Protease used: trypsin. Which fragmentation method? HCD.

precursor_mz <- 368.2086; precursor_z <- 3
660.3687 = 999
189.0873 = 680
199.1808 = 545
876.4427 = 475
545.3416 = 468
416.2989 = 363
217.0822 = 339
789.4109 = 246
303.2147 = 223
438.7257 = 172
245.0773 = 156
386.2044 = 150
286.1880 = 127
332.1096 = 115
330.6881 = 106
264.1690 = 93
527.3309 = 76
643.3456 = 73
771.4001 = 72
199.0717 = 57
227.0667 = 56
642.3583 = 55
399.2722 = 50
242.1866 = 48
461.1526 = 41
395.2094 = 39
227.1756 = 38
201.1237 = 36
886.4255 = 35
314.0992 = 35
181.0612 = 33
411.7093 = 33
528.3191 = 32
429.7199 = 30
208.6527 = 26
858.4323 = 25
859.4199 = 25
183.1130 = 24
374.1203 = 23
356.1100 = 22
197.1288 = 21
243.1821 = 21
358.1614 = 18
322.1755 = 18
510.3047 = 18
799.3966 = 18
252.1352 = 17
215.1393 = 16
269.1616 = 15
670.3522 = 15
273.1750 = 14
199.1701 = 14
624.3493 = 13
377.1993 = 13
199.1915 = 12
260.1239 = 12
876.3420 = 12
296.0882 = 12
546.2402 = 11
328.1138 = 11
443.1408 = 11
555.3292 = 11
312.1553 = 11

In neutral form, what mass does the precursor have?
1101.604 Da, from (m/z − 1.00728) × 3.

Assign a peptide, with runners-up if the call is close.
LISEDELKR (confident)

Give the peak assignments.
  303.2147 y2
  416.2989 y3
  208.6527 y3²⁺
  545.3416 y4
  273.1750 y4²⁺
  660.3687 y5
  330.6881 y5²⁺
  789.4109 y6
  395.2094 y6²⁺
  876.4427 y7
  438.7257 y7²⁺
  227.1756 b2
  286.1880 y2-NH3
  399.2722 y3-NH3
  527.3309 y4-H2O
  528.3191 y4-NH3
  264.1690 y4-H2O²⁺
  642.3583 y5-H2O
  643.3456 y5-NH3
  322.1755 y5-NH3²⁺
  771.4001 y6-H2O
  386.2044 y6-H2O²⁺
  858.4323 y7-H2O
  859.4199 y7-NH3
  429.7199 y7-H2O²⁺
  199.1808 a2
  183.1130 internal IS-H2O
  189.0873 internal SE-CO
  199.0717 internal SE-H2O
  201.1237 internal IS
  217.0822 internal SE
  227.0667 internal ED-H2O
  242.1866 internal LK
  245.0773 internal ED
  314.0992 internal SED-H2O
  332.1096 internal SED
  356.1100 internal EDE-H2O
  358.1614 internal DEL
  374.1203 internal EDE
  461.1526 internal SEDE

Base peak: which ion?
m/z 660.3687 is assigned as y5, that is, the last 5 residues (DELKR), charge 1+.

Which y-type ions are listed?
y2, y3, y4, y5, y6 and y7.

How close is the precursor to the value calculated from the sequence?
The calculated m/z comes out at 368.2083, for an error of +0.9 ppm.

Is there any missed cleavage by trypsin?
1, after K8.